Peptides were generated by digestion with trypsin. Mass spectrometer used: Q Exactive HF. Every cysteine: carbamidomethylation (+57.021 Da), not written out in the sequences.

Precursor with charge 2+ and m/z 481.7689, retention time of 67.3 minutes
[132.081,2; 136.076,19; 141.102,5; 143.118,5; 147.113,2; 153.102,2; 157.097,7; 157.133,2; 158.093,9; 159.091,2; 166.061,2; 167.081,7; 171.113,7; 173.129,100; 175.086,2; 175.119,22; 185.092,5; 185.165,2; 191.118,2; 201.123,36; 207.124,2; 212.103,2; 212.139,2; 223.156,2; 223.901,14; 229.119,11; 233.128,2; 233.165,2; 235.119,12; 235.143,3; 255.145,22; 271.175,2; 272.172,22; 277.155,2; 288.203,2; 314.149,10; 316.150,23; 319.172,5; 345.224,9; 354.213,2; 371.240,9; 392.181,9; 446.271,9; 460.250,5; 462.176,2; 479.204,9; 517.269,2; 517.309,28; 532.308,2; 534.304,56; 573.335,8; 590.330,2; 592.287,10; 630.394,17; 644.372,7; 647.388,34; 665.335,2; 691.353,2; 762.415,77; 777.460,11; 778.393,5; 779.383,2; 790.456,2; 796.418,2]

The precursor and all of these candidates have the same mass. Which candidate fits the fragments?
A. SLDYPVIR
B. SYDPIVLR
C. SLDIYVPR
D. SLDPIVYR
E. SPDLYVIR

It's C: SLDIYVPR. The matched b and y ions number 6 for A, 2 for B, 8 for C, 5 for D and 3 for E.

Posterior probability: 0.99
Annotated peaks: 136.076 is immonium Y | 158.093 is y1-NH3 | 173.129 is a2 | 175.119 is y1 | 201.123 is b2 | 229.119 is int. LD | 255.145 is y2-NH3 | 272.172 is y2 | 277.155 is int. IY | 316.150 is b3 | 354.213 is y3-NH3 | 371.240 is y3 | 392.181 is int. DIY | 534.304 is y4 | 647.388 is y5 | 762.415 is y6
Apparently also in the isolation window: GDFAIDIGR, charge 2, m/z 482.25; its peaks: 345.224 is y3 | 460.250 is y4 | 573.335 is y5 | 644.372 is y6